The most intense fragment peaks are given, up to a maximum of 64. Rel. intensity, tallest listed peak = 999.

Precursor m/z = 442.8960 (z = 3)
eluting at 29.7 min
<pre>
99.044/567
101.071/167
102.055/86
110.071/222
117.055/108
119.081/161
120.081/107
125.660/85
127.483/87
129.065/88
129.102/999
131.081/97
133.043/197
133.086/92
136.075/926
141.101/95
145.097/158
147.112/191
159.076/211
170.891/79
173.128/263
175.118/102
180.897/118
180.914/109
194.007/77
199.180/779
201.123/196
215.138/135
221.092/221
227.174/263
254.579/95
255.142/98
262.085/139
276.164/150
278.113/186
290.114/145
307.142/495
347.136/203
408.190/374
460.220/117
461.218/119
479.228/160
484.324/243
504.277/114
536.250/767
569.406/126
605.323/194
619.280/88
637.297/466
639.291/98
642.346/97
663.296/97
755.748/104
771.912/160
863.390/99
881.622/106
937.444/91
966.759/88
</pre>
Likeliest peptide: IIYGGSVTGATC[+57.0215]K, 99%
Modified residues: carbamidomethylation on C12
Formula: C57H95N15O19S
Share of listed intensity explained: 65%
Protein's organism: Mus musculus
Residues the ladder does not order: S6-V7
Annotation: 101.071 internal GA-CO; 129.065 internal GA; 129.102 y1-H2O; 131.081 internal TG-CO; 133.043 imm C(cam); 136.075 imm Y; 147.112 y1; 159.076 internal TG; 173.128 internal VT-CO; 199.180 a2; 201.123 internal VT; 221.092 internal YG; 227.174 b2; 262.085 internal TC[+57.0215]; 278.113 internal YGG; 290.114 y2-NH3; 307.142 y2; 408.190 y3; 460.220 y10-H2O²⁺; 461.218 y4-H2O; 479.228 y4; 504.277 b5; 536.250 y5; 619.280 y6-H2O; 637.297 y6; 863.390 y9-NH3; 937.444 y10

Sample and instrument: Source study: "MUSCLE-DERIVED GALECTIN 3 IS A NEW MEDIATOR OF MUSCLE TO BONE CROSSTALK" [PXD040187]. Origin (species): Mus musculus. Cell proteins acetone-precipitated, dissolved in urea, trypsin-digested, reduced with DTT, alkylated with IAA, C18 cleanup; C18 Hypersil Gold 90 min gradient; Q Exactive DDA top7, CID with ion-trap fragment spectra; spectral counting. Digest: trypsin. The experiment used Q Exactive as its mass spectrometer.